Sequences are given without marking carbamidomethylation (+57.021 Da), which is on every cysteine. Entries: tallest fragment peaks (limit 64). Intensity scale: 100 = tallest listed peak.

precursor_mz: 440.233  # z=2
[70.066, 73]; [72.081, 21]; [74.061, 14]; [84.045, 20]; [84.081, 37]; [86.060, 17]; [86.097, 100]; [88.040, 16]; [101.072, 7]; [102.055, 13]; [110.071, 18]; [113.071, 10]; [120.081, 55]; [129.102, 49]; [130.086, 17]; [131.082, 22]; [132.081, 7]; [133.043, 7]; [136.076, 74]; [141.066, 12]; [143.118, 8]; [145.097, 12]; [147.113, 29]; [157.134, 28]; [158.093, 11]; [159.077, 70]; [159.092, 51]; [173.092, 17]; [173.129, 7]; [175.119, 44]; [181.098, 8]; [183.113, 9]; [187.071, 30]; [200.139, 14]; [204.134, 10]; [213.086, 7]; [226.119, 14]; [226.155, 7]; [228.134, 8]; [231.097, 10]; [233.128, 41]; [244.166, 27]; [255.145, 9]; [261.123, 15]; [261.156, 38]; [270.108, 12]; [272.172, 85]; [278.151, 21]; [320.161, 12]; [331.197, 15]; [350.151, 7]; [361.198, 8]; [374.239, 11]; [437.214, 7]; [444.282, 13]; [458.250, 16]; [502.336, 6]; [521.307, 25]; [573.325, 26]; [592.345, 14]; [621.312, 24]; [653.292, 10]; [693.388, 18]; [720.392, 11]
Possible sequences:
- DATAFINK, probability 99%
Modified residues: none
Chemical formula: C39H62N10O13
Calculated monoisotopic mass: 878.4498 Da
Cleavages seen: 6 of 7
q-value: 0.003
From protein: Tyrosinase copper-binding domain-containing protein (BJF96_g8120, A0A2J8BUT4)
Measured neutral mass: 878.451 Da
Residues the ladder does not order: D1-A2
What each peak is:
ion	m/z
y1+ +K	147.113
y2+ +N	261.156
y3+ +I	374.239
y4+ +F	521.307
y5+ +A	592.345
y6+ +T	693.388
b2+ +DA	187.071
y1-H2O+	129.102
y1-NH3+	130.086
b3-H2O+	270.108
a1+	88.040
a2+	159.077
int TAF	320.161
imm(T)	74.061
imm(K-NH3)	84.081
imm(L/I)	86.097
imm(F)	120.081

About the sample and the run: The biological source of the sample is Verticillium dahliae JR2. The sample: strain: JR2; material: mycelium; medium: simulated xylem medium; time: 2 days; extract: GFP pull-down eluate. Enzymatic digestion was performed using trypsin. Source instrument: Q Exactive HF. Note that fragments of known charge are reported as if singly charged.